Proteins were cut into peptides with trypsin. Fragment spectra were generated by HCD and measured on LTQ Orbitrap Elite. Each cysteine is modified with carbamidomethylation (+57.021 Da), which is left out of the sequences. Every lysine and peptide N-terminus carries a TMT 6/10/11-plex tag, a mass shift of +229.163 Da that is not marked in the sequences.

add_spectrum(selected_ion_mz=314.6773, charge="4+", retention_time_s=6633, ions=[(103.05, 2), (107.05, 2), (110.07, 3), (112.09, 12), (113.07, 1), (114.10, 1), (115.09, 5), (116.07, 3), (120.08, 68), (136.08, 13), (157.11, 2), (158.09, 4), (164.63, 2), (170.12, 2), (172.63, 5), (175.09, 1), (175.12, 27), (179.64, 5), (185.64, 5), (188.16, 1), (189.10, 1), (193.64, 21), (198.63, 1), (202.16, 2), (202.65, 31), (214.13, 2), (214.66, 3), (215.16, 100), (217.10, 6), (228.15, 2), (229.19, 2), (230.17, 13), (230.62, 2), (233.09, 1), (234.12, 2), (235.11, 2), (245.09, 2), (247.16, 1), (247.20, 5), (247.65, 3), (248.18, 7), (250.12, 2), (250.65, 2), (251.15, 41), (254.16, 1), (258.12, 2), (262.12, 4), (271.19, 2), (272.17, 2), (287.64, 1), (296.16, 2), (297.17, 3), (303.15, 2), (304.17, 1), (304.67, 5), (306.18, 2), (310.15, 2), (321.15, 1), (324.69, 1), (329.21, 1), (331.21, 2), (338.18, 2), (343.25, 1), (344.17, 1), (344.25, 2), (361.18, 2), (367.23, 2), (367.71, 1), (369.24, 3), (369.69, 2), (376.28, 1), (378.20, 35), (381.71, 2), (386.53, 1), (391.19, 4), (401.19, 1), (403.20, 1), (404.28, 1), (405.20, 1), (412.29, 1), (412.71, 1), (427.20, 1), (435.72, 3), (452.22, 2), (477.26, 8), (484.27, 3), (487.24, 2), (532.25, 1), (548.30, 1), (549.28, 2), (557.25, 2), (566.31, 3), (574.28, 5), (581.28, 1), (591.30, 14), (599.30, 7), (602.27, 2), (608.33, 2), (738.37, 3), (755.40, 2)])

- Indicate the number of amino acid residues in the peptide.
  The peptide is 7 residues long.

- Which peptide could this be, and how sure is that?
  RN[Deamidated]FNYRR
How sure: 99%

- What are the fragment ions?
  Imm-R-NH3 (112.09); Imm-F (120.08); Imm-Y (136.08); y1-H2O (157.11); y1-NH3 (158.09); y1 (175.12); b1²⁺ (193.64); intact tag (230.17); internal FN-CO (234.12); y3²⁺ (247.65); b2²⁺ (251.15); internal FN (262.12); y4-NH3²⁺ (296.16); y4²⁺ (304.67); b3²⁺ (324.69); y5-NH3²⁺ (369.69); y5²⁺ (378.20); b4²⁺ (381.71); y6-NH3²⁺ (427.20); y6²⁺ (435.72); y3-NH3 (477.26); b2-NH3 (484.27); internal FNYR (581.28); y4-NH3 (591.30); y4 (608.33); y5-NH3 (738.37); y5 (755.40)

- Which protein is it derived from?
  Y-box-binding protein 1 (Ybx1, P62960), residues 281 to 287.

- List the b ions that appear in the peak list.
  b1, b2, b3 and b4.